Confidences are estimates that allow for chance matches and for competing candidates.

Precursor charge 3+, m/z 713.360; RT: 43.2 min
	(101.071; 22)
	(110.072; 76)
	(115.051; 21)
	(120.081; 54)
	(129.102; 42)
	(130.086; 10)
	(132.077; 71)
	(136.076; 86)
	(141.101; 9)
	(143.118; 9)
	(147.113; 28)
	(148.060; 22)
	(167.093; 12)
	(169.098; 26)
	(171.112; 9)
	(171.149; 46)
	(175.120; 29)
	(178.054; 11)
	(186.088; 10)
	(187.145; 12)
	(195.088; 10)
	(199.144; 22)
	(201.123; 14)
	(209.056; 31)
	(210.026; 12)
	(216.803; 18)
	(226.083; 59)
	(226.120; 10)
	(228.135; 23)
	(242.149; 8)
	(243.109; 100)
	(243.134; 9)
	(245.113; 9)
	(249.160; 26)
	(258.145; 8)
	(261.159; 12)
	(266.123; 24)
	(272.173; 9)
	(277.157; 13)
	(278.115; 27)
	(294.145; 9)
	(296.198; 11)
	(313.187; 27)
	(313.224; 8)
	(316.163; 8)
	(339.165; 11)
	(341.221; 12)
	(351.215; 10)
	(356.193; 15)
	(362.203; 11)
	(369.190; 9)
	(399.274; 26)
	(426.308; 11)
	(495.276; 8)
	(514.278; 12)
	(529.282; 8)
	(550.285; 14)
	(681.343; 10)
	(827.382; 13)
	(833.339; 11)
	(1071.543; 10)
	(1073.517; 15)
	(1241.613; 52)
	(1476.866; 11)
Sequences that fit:
* NQIYIAGHPAFVNYSTSQK	fairly high, 90%
Modifications: none | Explained intensity: 47% | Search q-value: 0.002 | From protein: Heterogeneous nuclear ribonucleoprotein L (Hnrnpl, Q8R081) | Location: 157-175 | Observed mass: 2137.058 Da | Termini: one end was not made by the enzyme | Order not fixed by the main ion series: N1-Q2, Y4-H8, P9-A10, F11-V12, N13-Y14, S15-T16, S17-Q18
Peak labels:
	(101.071; 22) immonium Q
	(110.072; 76) immonium H
	(115.051; 21) ?
	(120.081; 54) immonium F
	(129.102; 42) y1-H2O
	(130.086; 10) y1-NH3
	(132.077; 71) ?
	(136.076; 86) immonium Y
	(141.101; 9) ?
	(143.118; 9) ?
	(147.113; 28) y1
	(148.060; 22) ?
	(167.093; 12) ?
	(169.098; 26) ?
	(171.112; 9) ?
	(171.149; 46) ?
	(175.120; 29) ?
	(178.054; 11) ?
	(186.088; 10) ?
	(187.145; 12) ?
	(195.088; 10) ?
	(199.144; 22) ?
	(201.123; 14) ?
	(209.056; 31) ?
	(210.026; 12) ?
	(216.803; 18) ?
	(226.083; 59) b2-NH3
	(226.120; 10) ?
	(228.135; 23) ?
	(242.149; 8) int. IAG
	(243.109; 100) b2
	(243.134; 9) ?
	(245.113; 9) ?
	(249.160; 26) ?
	(258.145; 8) y2-NH3
	(261.159; 12) ?
	(266.123; 24) int. AGH
	(272.173; 9) ?
	(277.157; 13) ?
	(278.115; 27) ?
	(294.145; 9) ?
	(296.198; 11) ?
	(313.187; 27) ?
	(313.224; 8) ?
	(316.163; 8) int. PAF
	(339.165; 11) b3-NH3
	(341.221; 12) ?
	(351.215; 10) ?
	(356.193; 15) b3
	(362.203; 11) y3
	(369.190; 9) ?
	(399.274; 26) ?
	(426.308; 11) ?
	(495.276; 8) ?
	(514.278; 12) ?
	(529.282; 8) ?
	(550.285; 14) y5
	(681.343; 10) ?
	(827.382; 13) y7
	(833.339; 11) ?
	(1071.543; 10) ?
	(1073.517; 15) y9
	(1241.613; 52) y11
	(1476.866; 11) ?

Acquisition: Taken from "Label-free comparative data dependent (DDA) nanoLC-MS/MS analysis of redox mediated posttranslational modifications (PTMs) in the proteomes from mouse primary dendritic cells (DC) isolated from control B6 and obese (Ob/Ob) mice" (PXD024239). Sample species: Mus musculus. Protein cleavage by trypsin. The mass spectrometer was Q Exactive HF.